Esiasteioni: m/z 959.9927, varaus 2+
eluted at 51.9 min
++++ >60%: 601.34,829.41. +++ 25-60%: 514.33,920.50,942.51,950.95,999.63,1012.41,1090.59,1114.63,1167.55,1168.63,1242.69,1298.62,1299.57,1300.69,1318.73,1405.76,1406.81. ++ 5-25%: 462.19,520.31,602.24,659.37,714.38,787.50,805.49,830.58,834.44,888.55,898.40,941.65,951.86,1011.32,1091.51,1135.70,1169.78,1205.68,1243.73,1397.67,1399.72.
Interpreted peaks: 601.34 y6, 714.38 y7, 829.41 y8, 942.51 y9, 999.63 y10, 1114.63 y11, 1242.69 y13, 1405.76 y14, 805.49 b8, 920.50 b9, 1090.59 b11, 1205.68 b12, 1318.73 b13, 1167.55 y12-H2O, 1168.63 y12-NH3, 659.37 b6-H2O, 787.50 b8-H2O, 1300.69 b13-H2O, 514.33 y5 or b5, 950.95 prec-H2O^2, 602.24 y6+i, 830.58 y8+i, 1091.51 b11+i, 1169.78 y12-NH3+i, 1243.73 y13+i, 1406.81 y14+i
Best candidate: IATEVYGADGIDISPQAAK
Match confidence: very high
PTMs: none | Elemental formula: C84H135N21O30 | Theoretical neutral mass: 1917.9684 Da | Precursor mass error: +1.3 ppm | Explained intensity: 75% | Protein's organism: Cutibacterium granulosum | Measured neutral mass: 1917.971 Da

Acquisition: Sampled organism(s): Cutibacterium granulosum DSM 20700. The proteins underwent trypsin digestion. Data were collected with CID fragmentation on Orbitrap Fusion Lumos. Fragment tolerance: 0.5 m/z.